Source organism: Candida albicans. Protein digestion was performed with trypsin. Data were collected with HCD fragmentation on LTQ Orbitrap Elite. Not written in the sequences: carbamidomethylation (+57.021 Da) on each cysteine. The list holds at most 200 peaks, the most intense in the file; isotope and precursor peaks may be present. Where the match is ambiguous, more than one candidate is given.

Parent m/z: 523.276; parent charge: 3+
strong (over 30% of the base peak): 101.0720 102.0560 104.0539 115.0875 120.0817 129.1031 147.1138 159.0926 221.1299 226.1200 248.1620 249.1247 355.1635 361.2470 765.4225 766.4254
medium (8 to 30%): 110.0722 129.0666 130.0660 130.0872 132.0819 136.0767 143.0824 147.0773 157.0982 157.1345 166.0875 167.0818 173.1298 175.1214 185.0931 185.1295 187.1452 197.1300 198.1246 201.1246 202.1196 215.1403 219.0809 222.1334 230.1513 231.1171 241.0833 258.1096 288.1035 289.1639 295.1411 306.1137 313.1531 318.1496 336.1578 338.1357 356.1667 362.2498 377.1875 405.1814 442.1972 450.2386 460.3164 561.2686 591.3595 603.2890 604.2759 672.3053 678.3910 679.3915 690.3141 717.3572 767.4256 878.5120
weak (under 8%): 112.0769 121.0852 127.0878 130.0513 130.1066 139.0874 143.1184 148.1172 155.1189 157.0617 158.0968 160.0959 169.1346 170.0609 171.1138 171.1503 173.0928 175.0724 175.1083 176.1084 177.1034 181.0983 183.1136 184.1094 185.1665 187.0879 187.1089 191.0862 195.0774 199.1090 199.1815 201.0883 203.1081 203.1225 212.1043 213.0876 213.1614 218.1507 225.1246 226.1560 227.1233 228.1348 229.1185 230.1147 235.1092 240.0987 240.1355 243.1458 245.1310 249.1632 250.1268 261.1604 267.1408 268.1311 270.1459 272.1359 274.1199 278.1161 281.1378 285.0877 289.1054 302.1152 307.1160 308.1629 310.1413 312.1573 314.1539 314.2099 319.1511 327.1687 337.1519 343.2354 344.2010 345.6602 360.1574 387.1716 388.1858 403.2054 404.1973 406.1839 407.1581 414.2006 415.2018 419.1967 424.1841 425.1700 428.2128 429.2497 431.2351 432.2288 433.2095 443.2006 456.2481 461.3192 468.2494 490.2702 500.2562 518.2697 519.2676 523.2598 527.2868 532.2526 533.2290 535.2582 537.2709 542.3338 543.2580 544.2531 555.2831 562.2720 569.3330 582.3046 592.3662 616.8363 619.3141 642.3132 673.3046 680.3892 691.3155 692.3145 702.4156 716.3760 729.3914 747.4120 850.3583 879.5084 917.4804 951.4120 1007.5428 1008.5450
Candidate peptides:
1. TFSPQEISSMVLTK, confident
Theoretical neutral mass: 1566.7963 Da; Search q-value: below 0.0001; Protein: Hsp70 chaperone Ssb (SSB1, Q5A397); Residues: 115-128; Protein's organism: Candida albicans; Measured neutral mass: 1566.806 Da; Stretches of unproven order: T1-F2
Peak annotations: immonium Q 101.07; immonium E 102.06; immonium M 104.05; immonium F 120.08; immonium F isotope 121.09; y1-H2O 129.10; y1-NH3 130.09; internal SS-CO 147.08; y1 147.11; y1 isotope 148.12; internal SS-H2O 157.06; internal SP-CO 157.10; internal SP-H2O 167.08; internal IS-CO 173.13; internal SS 175.07; internal IS-H2O 183.11; internal SP 185.09; internal VL-CO 185.17; internal LT-CO 187.15; internal SM-CO 191.09; internal LT-H2O 197.13; internal PQ-CO 198.12; internal IS 201.12; internal VL 213.16; internal LT 215.14; internal SM 219.08; a2 221.13; a2 isotope 222.13; internal PQ 226.12; internal PQ isotope 227.12; internal QE-CO 230.11; y2-H2O 230.15; b2-H2O 231.12; internal FS 235.11; internal QE-H2O 240.10; y2 248.16; b2 249.12; y2 isotope 249.16; b2 isotope 250.13; internal QE 258.11; internal SSM-H2O 288.10; internal SSM-H2O isotope 289.11; internal SPQ-H2O 295.14; internal SSM 306.11; internal SSM isotope 307.12; a3 308.16; internal SPQ 313.15; internal SPQ isotope 314.15; internal VLT 314.21; b3-H2O 318.15; b3-H2O isotope 319.15; b3 336.16; internal PQE-H2O 337.15; y3-H2O 343.24; internal MVL 344.20; internal PQE 355.16; internal PQE isotope 356.17; y3 361.25; y3 isotope 362.25; internal SSMV 405.18; internal SSMV isotope 406.18; b4-H2O 415.20; internal ISSM 419.20; internal SMVL 431.24; b4 433.21; internal SPQE 442.20; internal SPQE isotope 443.20; y4 460.32; y4 isotope 461.32; internal PQEI 468.25; b5-H2O 543.26; internal PQEIS 555.28; b5 561.27; b5 isotope 562.27; y5 591.36; y5 isotope 592.37; y11 2+ 616.84; internal PQEISS 642.31; b6-H2O 672.31; b6-H2O isotope 673.30; y6 678.39; y6 isotope 679.39; y6 2nd isotope 680.39; b6 690.31; b6 isotope 691.32; b6 2nd isotope 692.31; y7-H2O 747.41; y7 765.42; y7 isotope 766.43; y7 2nd isotope 767.43; y8 878.51; y8 isotope 879.51; y9 1007.54; y9 isotope 1008.55